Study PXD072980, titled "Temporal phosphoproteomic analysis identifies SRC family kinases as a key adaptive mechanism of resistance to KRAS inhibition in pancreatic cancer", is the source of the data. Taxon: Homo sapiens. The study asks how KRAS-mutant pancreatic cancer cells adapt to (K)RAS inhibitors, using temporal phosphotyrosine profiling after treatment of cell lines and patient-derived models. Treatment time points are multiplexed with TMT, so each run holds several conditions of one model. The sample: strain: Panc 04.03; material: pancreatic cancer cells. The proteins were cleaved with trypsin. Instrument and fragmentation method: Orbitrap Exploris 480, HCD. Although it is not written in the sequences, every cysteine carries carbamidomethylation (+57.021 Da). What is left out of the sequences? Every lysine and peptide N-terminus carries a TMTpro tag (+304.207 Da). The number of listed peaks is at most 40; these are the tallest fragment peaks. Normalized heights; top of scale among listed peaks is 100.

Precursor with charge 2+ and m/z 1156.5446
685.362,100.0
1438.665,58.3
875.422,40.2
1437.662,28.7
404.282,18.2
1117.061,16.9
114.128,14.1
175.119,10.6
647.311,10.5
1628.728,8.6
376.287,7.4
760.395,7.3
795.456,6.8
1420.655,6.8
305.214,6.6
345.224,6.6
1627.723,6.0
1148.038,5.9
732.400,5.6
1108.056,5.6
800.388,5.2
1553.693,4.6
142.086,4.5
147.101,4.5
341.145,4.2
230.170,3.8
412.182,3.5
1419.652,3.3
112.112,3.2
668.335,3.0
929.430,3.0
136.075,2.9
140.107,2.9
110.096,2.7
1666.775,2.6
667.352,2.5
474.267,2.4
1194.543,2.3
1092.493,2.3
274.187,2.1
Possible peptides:
* VY(+79.97)IDPFTYEDPNEAVR - near certain
Modified residues: phosphorylation on Y2 | Theoretical neutral mass: 2311.0734 Da | Error: +0.5 ppm | Matched intensity: 68% | Backbone bonds with an ion: 12 of 15
Fragment annotation: 175.119: y1+ | 274.187: y2+ | 345.224: y3+ | 474.267: y4+ | 685.362: y6+ | 800.388: y7+ | 929.430: y8+ | 1092.493: y9+ | 1437.662: y12+ | 404.282: b1+ | 647.311: b2+ | 760.395: b3+ | 875.422: b4+ | 1627.723: b10+ | 667.352: y6-H2O+ | 668.335: y6-NH3+ | 1419.652: y12-H2O+ | 376.287: a1+ | 732.400: a3+ | 1148.038: precursor-NH3++ | 341.145: internal PNE | 412.182: internal PNEA | 136.075: Y immonium | 305.214: intact tag | 1628.728: b10+ isotope